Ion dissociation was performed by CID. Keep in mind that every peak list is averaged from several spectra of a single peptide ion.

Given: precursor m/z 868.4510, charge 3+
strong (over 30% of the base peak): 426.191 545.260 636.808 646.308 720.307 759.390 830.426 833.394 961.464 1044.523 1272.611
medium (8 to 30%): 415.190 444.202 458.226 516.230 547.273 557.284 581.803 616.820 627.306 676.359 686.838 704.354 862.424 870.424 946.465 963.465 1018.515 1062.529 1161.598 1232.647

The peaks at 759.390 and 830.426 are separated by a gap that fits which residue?
The difference is 71.036, which corresponds to alanine (A), residue mass 71.037.

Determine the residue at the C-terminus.
Arginine, R.

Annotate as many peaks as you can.
b5-H2O 426.191, b5 444.202, y4 458.226, y5 545.260, b6 557.284, PDVMAL internal 627.306, y12++ 636.808, y6 646.308, a7 676.359, b7 704.354, y7 759.390, y8 830.426, b9 862.424, y9 961.464, b10 963.465, b11-H2O 1044.523, b11 1062.529, b12 1161.598, b13 1232.647, y12 1272.611

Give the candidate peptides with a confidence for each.
AGDTVIFTGTVVAVPDVMALTSPGER
Assignment confidence: 0.99

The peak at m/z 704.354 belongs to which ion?
m/z 704.354 is identified as b7, representing the first 7 residues (AGDTVIF), charge 1+.

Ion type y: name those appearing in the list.
y4, y5, y6, y7, y8, y9 and y12.